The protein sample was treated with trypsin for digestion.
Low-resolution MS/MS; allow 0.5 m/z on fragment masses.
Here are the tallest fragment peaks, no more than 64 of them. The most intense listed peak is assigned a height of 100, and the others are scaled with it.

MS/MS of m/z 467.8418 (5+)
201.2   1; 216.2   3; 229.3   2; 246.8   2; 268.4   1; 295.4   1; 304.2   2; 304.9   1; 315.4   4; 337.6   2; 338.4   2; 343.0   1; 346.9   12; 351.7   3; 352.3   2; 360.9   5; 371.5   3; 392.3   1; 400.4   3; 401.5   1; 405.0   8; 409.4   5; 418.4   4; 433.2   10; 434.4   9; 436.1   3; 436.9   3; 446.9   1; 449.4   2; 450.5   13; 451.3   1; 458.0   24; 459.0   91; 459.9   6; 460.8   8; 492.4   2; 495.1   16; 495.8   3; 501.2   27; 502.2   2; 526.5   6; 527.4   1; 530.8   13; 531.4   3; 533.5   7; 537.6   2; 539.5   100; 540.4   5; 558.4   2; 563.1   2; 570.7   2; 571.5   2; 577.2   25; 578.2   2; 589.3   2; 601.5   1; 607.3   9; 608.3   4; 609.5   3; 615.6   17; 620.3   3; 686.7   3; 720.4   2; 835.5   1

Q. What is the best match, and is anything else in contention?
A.
  SKFEDLDEAVKSDLEVHFVK (prob. 99%)

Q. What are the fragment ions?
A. b2 = 216.2, b4++ = 246.8, b5++ = 304.2, y12+++ = 458.0, b4 = 492.4, y13+++ = 501.2, y14+++ = 539.5, y15+++ = 577.2, b5 = 607.3, b5 M+1 = 608.3, y16+++ = 615.6

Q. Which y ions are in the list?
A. y12, y13, y14, y15 and y16.

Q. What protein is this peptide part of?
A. Lon protease homolog, mitochondrial (CGI_10025364, K1REJ2), residues 1040 to 1059; the same sequence is also encoded elsewhere (other genes: 3).